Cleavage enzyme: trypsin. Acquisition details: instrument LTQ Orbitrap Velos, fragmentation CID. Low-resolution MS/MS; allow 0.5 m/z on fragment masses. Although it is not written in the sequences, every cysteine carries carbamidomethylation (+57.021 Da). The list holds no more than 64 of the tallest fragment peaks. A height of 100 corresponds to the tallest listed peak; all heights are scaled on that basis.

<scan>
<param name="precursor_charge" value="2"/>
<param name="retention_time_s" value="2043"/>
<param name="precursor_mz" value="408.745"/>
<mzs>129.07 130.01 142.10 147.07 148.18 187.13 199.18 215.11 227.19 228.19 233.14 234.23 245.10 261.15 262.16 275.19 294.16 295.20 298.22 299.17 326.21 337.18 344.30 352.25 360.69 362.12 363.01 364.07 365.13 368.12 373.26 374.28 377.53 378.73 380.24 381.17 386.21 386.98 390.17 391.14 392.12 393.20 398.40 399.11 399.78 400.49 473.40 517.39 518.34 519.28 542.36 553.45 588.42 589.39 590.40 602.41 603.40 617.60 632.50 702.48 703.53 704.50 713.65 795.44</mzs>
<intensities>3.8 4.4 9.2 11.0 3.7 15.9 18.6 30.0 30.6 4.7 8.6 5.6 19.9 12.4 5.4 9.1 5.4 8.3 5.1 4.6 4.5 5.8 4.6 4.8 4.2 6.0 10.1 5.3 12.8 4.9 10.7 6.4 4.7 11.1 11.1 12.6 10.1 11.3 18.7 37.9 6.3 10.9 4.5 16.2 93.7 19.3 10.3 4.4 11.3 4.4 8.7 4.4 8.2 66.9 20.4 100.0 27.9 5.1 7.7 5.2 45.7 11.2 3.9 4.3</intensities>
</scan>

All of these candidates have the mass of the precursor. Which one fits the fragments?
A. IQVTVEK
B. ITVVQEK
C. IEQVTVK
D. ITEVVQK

D: ITEVVQK. Tally of matched b and y ions: 3 for A, 5 for B, 3 for C and 10 for D.

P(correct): 98%
Interpreted peaks:
ion	m/z
y1+	147.07
y2+	275.19
y4+	473.40
y5+	602.41
y6+	703.53
y6++	352.25
b2+	215.11
b3+	344.30
b5+	542.36
y1-H2O+	129.07
y1-NH3+	130.01
b3-H2O+	326.21
a2+	187.13
precursor-H2O++	399.78
y5+ isotope	603.40
y6+ isotope	704.50